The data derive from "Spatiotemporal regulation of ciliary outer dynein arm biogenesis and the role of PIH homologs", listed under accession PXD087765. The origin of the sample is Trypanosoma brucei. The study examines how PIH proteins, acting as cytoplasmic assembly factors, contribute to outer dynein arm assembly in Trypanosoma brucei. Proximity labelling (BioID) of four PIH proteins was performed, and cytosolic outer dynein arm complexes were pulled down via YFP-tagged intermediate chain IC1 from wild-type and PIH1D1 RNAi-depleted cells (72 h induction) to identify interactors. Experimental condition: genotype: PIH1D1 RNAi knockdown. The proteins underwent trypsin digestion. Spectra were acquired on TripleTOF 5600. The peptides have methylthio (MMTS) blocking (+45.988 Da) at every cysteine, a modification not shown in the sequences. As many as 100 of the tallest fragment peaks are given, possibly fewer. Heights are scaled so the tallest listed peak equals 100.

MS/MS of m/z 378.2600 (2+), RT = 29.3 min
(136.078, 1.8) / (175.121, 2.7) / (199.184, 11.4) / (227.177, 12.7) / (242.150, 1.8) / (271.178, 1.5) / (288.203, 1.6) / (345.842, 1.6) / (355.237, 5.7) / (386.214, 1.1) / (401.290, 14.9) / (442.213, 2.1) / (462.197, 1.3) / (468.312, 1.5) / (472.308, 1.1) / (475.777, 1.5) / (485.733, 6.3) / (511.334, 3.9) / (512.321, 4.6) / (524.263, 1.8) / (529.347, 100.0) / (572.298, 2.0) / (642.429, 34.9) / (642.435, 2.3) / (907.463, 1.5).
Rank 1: ILGALLR
P(correct): 50%
Other possibilities: LLGALLR (50%)
Precursor neutral mass: 754.505 Da
Peak annotations, taking the likeliest candidate:
y1	175.121
y2	288.203
y3	401.290
y5	529.347
y6	642.429
b2	227.177
b4	355.237
b5	468.312
y2-NH3	271.178
y5-NH3	512.321
a2	199.184
internal-LGA	242.150